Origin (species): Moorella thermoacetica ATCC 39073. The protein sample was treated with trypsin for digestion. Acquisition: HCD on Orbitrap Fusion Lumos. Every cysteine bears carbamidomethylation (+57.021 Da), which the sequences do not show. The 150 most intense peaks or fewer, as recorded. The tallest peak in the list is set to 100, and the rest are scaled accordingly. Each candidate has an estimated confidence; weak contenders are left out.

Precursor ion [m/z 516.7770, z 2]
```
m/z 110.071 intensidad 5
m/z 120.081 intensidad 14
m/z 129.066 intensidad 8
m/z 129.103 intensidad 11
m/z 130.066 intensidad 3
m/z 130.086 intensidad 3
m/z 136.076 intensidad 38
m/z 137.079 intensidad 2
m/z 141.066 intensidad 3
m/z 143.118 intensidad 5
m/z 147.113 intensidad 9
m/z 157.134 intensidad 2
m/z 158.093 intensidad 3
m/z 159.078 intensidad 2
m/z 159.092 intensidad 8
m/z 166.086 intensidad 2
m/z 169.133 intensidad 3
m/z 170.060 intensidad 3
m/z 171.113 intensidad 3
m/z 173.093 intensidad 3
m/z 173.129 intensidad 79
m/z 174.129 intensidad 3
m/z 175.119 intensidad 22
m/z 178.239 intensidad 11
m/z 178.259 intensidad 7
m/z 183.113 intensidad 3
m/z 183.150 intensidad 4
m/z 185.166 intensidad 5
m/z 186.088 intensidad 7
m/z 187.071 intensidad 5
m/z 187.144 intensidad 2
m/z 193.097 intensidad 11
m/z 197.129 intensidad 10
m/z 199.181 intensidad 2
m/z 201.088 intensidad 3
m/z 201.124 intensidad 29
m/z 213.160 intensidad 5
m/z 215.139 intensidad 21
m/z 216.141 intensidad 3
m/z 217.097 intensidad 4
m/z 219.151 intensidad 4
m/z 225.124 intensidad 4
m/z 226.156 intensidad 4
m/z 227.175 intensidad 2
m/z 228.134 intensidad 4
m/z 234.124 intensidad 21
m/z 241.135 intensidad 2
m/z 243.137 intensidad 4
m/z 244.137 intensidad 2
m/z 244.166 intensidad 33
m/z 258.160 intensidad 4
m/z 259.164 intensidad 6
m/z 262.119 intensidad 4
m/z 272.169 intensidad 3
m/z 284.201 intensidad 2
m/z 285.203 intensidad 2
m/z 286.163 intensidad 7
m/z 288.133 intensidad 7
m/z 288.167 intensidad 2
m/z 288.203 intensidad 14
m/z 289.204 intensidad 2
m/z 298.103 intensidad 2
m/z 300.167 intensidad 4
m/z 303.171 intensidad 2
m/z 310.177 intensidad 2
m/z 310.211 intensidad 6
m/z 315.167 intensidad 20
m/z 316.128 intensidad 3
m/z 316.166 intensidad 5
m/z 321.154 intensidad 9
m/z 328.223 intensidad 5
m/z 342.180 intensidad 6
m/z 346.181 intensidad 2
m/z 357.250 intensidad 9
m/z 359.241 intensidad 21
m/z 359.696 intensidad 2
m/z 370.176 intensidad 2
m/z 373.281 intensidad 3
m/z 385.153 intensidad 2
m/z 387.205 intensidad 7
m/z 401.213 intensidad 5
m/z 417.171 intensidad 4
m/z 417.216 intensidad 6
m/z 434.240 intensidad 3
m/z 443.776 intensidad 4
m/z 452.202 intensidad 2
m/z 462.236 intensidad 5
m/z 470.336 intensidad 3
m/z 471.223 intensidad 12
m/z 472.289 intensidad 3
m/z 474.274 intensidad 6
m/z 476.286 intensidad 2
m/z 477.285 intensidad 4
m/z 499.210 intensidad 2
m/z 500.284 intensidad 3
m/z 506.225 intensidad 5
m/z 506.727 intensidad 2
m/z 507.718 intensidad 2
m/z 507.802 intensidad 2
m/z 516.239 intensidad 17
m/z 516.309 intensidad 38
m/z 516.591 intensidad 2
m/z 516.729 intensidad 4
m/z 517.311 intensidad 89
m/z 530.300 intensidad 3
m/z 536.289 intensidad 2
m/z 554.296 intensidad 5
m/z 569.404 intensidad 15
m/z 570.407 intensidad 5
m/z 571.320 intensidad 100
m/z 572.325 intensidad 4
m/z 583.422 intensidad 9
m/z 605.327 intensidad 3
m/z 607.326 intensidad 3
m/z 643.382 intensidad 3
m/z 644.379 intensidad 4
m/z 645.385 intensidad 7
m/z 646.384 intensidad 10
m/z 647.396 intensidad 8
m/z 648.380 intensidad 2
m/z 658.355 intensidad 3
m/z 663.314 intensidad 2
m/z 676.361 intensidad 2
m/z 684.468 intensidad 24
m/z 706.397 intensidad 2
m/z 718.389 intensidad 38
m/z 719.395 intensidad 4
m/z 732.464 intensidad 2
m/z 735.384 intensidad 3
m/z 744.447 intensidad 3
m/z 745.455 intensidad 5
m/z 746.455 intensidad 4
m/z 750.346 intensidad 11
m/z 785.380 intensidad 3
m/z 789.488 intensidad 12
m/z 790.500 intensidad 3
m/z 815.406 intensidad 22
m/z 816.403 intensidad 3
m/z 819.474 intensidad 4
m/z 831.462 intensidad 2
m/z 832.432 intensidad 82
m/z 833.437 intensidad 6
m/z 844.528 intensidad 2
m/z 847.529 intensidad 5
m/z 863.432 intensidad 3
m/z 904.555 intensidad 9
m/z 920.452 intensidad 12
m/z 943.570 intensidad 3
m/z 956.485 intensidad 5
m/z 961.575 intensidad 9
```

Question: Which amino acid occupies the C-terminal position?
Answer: Residue: arginine (R).

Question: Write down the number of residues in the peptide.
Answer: 9 amino acid residues.

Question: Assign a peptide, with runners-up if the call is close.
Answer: SLNFPDALR (99%)

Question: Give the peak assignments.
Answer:
ion	m/z
immonium F	120.08
y1-NH3	158.09
int(DA-CO)	159.08
a2	173.13
y1	175.12
b2-H2O	183.11
int(DA)	187.07
b2	201.12
int(LN)	228.13
int(NF-CO)	234.12
int(NF)	262.12
y5++	286.16
y2	288.20
y2 13C	289.20
b3	315.17
y3	359.24
y6++	359.70
a4	434.24
b4	462.24
y5-NH3	554.30
y5	571.32
y5 13C	572.33
y6	718.39
y6 13C	719.40
y7-NH3	815.41
y7-NH3 13C	816.40
y7	832.43
y7 13C	833.44

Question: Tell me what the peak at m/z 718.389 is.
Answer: Identity of m/z 718.389: y6 - the last 6 residues (FPDALR), charge 1+.